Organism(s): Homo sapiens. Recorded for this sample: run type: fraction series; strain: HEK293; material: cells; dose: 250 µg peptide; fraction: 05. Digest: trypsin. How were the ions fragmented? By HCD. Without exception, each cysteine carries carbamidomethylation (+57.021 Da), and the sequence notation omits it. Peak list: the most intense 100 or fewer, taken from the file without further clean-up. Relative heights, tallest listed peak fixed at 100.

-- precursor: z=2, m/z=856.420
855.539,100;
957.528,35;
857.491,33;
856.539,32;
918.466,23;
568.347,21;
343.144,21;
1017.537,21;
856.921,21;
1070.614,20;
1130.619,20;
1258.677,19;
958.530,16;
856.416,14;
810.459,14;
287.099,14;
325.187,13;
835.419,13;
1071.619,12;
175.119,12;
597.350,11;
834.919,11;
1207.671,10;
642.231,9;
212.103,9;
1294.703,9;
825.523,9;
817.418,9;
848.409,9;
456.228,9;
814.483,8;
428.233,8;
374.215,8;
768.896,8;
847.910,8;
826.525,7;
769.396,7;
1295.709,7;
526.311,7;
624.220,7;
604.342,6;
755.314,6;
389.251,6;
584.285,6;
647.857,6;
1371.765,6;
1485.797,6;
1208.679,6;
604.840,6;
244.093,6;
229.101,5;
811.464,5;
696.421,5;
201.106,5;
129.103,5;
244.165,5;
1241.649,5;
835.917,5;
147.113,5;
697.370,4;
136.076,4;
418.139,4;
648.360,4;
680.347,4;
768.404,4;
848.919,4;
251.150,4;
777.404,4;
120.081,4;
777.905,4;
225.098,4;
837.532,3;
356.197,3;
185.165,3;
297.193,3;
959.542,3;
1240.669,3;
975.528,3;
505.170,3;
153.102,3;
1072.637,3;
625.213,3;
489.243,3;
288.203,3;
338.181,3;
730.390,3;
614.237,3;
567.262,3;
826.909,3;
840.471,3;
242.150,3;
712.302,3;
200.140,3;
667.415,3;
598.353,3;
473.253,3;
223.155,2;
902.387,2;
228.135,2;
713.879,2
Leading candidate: (carb)-DQMSHLFNVAHTLR
Match confidence: 99%
PTMs: carbamylation on the N-terminus | Theoretical neutral mass: 1710.8260 Da | Matched intensity: 39% | Taxon: Homo sapiens | Observed mass: 1710.825 Da | Residues whose order the peaks leave open: none
Assigned peaks:
- 957.528: y8
- 856.921: precursor^2+i
- 1070.614: y9
- 958.530: y8+i
- 856.416: precursor^2
- 810.459: y7
- 287.099: b2
- 1071.619: y9+i
- 175.119: y1
- 597.350: y5
- 1207.671: y10
- 642.231: b5
- 1294.703: y11
- 848.409: precursor-NH3^2+i
- 768.896: y13-NH3^2
- 847.910: precursor-NH3^2
- 769.396: y13-NH3^2+i
- 1295.709: y11+i
- 526.311: y4
- 624.220: b5-H2O
- 604.342: y10^2
- 755.314: b6
- 389.251: y3
- 647.857: y11^2
- 1208.679: y10+i
- 604.840: y10^2+i
- 811.464: y7+i
- 696.421: y6
- 418.139: b3
- 648.360: y11^2+i
- 768.404: y13-H2O^2
- 777.404: y13^2
- 120.081: immonium F
- 777.905: y13^2+i
- 959.542: y8+2i
- 505.170: b4
- 288.203: y2
- 338.181: internal SHL
- 614.237: a5
- 598.353: y5+i
- 902.387: b7